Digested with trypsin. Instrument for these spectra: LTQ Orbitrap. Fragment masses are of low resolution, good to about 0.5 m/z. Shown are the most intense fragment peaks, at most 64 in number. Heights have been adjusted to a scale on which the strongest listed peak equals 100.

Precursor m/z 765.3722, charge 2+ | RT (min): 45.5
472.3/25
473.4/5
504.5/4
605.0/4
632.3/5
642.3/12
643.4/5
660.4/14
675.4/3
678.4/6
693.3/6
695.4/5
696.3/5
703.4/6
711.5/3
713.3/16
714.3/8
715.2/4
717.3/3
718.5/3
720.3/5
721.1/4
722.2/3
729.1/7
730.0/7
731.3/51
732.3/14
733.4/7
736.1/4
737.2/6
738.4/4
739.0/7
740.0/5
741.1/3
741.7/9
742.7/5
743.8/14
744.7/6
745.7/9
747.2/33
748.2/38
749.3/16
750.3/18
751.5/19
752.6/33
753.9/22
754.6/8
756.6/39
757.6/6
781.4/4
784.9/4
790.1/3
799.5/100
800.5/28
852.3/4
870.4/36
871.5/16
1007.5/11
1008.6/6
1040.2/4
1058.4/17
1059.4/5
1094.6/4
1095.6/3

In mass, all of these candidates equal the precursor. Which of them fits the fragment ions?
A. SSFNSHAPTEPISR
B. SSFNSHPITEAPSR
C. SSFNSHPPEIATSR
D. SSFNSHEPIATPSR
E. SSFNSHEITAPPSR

SSFNSHAPTEPISR, option A.

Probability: 0.99
Peak identities:
ion	m/z
y4	472.3
y4 isotope	473.4
a6	632.3
b6-18	642.3
b6	660.4
a7	703.4
b7	731.3
b7 isotope	732.3
parent-18^2+	756.6
y7-18	781.4
y7	799.5
y7 isotope	800.5
y8	870.4
y8 isotope	871.5
y9	1007.5
y9 isotope	1008.6
b10	1058.4
b10 isotope	1059.4
y10	1094.6
y10 isotope	1095.6